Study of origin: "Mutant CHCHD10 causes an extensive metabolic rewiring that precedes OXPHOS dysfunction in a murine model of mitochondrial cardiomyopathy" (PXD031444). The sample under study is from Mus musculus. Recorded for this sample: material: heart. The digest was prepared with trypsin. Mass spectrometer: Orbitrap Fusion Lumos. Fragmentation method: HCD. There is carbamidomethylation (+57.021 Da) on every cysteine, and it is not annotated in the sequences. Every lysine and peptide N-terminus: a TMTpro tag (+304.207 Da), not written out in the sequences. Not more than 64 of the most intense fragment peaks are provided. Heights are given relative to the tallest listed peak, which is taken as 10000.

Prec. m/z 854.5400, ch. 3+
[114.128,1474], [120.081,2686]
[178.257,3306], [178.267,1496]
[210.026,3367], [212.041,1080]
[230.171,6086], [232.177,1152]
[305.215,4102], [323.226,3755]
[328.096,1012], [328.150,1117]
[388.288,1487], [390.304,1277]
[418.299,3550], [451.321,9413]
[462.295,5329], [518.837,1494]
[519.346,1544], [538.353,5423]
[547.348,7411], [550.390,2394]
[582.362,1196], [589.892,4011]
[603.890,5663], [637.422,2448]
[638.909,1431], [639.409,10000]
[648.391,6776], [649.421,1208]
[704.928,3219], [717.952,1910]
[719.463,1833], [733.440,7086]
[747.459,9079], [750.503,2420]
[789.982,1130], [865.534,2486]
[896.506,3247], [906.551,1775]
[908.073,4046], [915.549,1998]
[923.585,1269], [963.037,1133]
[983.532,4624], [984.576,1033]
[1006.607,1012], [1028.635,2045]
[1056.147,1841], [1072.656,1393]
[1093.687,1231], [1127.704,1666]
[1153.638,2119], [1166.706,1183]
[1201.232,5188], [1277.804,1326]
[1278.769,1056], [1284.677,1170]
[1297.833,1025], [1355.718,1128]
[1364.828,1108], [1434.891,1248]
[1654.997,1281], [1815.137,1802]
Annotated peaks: {"451.321": "y1 +K", "550.390": "y2 +V", "750.503": "y4 +TV", "865.534": "y5 +D", "1297.833": "y6 +K", "649.421": "y6^2+", "1434.891": "y7 +H", "717.952": "y7^2+", "1815.137": "y11", "908.073": "y11^2+", "1072.656": "y14^2+ +TEV", "418.299": "b1 +L", "519.346": "b2 +T", "648.391": "b3 +E", "747.459": "b4 +V", "915.549": "b6 +PA", "1028.635": "b7 +L", "1127.704": "b8 +V", "906.551": "b11^2+ +HKD", "1006.607": "b13^2+ +TV", "1056.147": "b14^2+ +V", "390.304": "a1", "719.463": "a4", "305.215": "cleaved tag"}
Best match: LTEVPALVHKDTVVK
P(correct): 90%
Molecular formula: C99[13C]21H204N22[15N]6O31
Calculated mass: 2560.5774 Da
Precursor error: +8.1 ppm
Matched intensity: 38%
Bonds covered: 12 of 14
Protein match: Pregnancy zone protein (Pzp, Q61838)
Protein positions: 899-913
Precursor neutral mass: 2560.598 Da
Probable second peptide in the scan: KADIGIAMGISGSDVSK/3 at m/z 854.50, with y2 538.353, y3 637.422, y6 896.506, b3 923.585, y7 983.532, b5 1093.687, y9 1153.638, b7 1277.804, y10 1284.677, y11 1355.718